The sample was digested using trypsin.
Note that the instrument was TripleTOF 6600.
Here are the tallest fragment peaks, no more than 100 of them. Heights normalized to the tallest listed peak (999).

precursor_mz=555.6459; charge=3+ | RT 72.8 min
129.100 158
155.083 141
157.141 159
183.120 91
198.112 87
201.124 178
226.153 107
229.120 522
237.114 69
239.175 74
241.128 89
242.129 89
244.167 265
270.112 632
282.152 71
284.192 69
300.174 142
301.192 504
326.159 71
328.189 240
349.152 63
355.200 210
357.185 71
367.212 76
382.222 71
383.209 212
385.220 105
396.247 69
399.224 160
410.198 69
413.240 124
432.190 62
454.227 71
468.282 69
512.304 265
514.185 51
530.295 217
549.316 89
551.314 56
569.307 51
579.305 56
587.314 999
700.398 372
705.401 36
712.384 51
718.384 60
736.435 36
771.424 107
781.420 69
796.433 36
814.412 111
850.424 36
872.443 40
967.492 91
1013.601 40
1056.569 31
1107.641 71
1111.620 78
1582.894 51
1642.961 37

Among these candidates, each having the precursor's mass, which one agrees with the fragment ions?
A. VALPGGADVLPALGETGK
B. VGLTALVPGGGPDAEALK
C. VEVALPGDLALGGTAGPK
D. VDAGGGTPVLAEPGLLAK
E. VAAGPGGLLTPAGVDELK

Which one? C, VEVALPGDLALGGTAGPK. b and y ions that find a matching peak: 1 for A, 0 for B, 12 for C, 0 for D and 2 for E.

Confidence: 99%
Ion assignments:
  155.083 internal-PG
  201.124 a2
  226.153 y2-H2O
  229.120 b2
  244.167 y2
  301.192 y3
  328.189 b3
  355.200 y4-NH3
  399.224 b4
  413.240 internal-EVAL
  454.227 internal-PGDLA
  512.304 b5
  530.295 y6
  569.307 y7-H2O
  587.314 y7
  700.398 y8
  771.424 y9
  781.420 b8
  1056.569 y12